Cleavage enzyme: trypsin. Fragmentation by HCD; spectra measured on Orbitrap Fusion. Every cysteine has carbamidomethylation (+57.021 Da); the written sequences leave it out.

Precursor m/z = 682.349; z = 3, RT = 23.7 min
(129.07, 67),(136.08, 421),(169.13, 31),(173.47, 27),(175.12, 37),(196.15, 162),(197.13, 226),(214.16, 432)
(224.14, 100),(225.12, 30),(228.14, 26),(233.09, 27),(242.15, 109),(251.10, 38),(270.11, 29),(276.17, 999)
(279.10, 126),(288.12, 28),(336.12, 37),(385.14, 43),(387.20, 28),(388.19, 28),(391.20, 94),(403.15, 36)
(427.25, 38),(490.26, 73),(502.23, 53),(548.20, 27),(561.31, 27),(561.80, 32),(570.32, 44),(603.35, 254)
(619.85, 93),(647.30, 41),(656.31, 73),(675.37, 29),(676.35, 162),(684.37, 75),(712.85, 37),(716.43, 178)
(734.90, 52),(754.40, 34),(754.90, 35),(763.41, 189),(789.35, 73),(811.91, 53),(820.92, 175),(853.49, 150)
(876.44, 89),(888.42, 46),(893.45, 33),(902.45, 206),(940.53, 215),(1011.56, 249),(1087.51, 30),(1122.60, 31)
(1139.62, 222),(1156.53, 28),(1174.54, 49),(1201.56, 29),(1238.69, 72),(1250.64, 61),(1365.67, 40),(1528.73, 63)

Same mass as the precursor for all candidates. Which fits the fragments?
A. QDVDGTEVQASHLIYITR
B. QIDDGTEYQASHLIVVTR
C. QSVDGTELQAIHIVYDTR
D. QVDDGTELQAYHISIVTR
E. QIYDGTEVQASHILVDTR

E, namely QIYDGTEVQASHILVDTR.

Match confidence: 0.99
Identified fragments: 136.08 imm Y; 175.12 y1; 214.16 a2; 224.14 b2-H2O; 225.12 b2-NH3; 228.14 int. VQ; 242.15 b2; 251.10 int. YD-CO; 270.11 int. GTE-H2O; 276.17 y2; 279.10 int. YD; 288.12 int. GTE; 336.12 int. YDG; 387.20 b3-H2O; 388.19 b3-NH3; 391.20 y3; 403.15 int. DGTE; 427.25 y7^2; 490.26 y4; 502.23 b4-H2O; 561.31 y10-H2O^2; 561.80 y10-NH3^2; 570.32 y10^2; 603.35 y5; 619.85 y11^2; 656.31 b12-H2O^2; 675.37 y12-H2O^2; 676.35 precursor-H2O^3; 684.37 y12^2; 712.85 b13-H2O^2; 716.43 y6; 734.90 y13^2; 754.40 y14-H2O^2; 754.90 y14-H2O^2 13C; 763.41 y14^2; 789.35 b7-H2O; 811.91 y15-H2O^2; 820.92 y15^2; 853.49 y7; 876.44 b16-H2O^2; 888.42 b8-H2O; 893.45 y16-H2O^2; 902.45 y16^2; 940.53 y8; 1011.56 y9; 1087.51 b10-H2O; 1122.60 y10-NH3; 1139.62 y10; 1174.54 b11-H2O; 1238.69 y11